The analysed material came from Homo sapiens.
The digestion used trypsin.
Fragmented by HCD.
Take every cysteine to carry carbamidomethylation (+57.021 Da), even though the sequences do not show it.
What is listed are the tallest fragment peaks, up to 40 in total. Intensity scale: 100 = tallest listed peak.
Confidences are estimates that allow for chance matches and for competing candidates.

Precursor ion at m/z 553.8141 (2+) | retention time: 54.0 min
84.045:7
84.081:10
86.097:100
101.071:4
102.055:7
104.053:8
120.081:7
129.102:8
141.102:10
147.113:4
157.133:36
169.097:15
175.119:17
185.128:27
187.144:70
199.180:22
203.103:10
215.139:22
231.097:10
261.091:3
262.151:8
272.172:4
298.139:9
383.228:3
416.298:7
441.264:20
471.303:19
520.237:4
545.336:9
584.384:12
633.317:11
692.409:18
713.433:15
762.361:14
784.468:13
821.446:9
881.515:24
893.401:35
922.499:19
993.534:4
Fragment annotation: 84.045 (E-H2O immonium); 84.081 (K-NH3 immonium); 86.097 (L/I immonium); 102.055 (E immonium); 120.081 (F immonium); 129.102 (y1-H2O); 147.113 (y1); 157.133 (a2); 185.128 (b2); 416.298 (y3); 545.336 (y4); 692.409 (y5); 821.446 (y6); 922.499 (y7); 993.534 (y8)
Shortlist:
1. LATEFELRK, probability 0.99
Modifications: none
Molecular formula: C50H83N13O15
Mass error: +0.4 ppm
Matched intensity: 42%
Protein: CCR4-NOT transcription complex subunit 1 (CNOT1, A5YKK6)
Probable second peptide in the scan: LLPAELPAKR, charge 2, m/z 554.35; its peaks: 175.119 (y1); 471.303 (y4); 584.384 (y5); 713.433 (y6); 784.468 (y7); 881.515 (y8)